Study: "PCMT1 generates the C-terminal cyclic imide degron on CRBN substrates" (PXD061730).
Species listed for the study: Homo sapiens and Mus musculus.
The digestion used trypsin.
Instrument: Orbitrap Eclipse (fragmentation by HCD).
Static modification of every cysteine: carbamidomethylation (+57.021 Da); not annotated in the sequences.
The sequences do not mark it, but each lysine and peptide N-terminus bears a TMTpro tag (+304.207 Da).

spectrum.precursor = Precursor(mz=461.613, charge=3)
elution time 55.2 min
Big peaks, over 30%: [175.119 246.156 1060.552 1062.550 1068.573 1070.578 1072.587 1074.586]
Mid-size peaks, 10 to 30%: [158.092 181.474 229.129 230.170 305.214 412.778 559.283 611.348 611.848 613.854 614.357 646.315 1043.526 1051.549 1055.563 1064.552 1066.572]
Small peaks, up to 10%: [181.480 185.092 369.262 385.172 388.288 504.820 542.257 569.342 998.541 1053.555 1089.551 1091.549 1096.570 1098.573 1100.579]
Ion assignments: y1-17 158.092, y1 175.119, y2-17 229.129, y2 246.156, whole tag 305.214, b1^2 369.262, int. PSEA 385.172, b2^2 412.778, b4^2 504.820, y5-17 542.257, y5 559.283, b5^2 569.342, y6 646.315
Ranking:
  KSPSEAR [98%]
Formula: C47[13C]14H105N13[15N]4O18; Calculated monoisotopic mass: 1381.8175 Da; Explained intensity: 35%; Backbone bonds with an ion: 5 of 6; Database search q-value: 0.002; Precursor neutral mass: 1381.817 Da; Order not shown by the fragments: P3-S4